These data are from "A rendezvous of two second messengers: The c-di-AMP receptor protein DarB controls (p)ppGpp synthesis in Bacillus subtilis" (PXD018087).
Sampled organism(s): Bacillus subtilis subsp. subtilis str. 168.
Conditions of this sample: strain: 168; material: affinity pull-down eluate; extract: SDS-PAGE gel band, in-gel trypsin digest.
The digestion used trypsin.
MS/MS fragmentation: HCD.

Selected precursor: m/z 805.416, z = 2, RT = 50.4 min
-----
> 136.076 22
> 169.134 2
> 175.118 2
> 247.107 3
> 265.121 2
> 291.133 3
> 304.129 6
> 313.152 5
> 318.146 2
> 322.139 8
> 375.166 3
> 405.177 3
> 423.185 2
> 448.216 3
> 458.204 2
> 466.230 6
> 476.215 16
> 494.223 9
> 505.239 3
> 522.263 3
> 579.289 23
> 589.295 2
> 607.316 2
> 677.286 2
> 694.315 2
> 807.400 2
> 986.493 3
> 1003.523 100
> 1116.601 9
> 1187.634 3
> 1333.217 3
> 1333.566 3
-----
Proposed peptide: TGYTAIPVLD[Carbamidomethyl]PSYR (prob. 0.70)
Peak annotations: imm. Y (136.08), y1 (175.12), b3-H2O (304.13), b3 (322.14), b4-H2O (405.18), b4 (423.19), a5 (466.23), b5-H2O (476.22), b5 (494.22), y4-NH3 (505.24), y4 (522.26), b6-H2O (589.30), b6 (607.32), y5-NH3 (677.29), y5 (694.32), y6 (807.40), y8-NH3 (986.49), y8 (1003.52), y9 (1116.60), y10 (1187.63)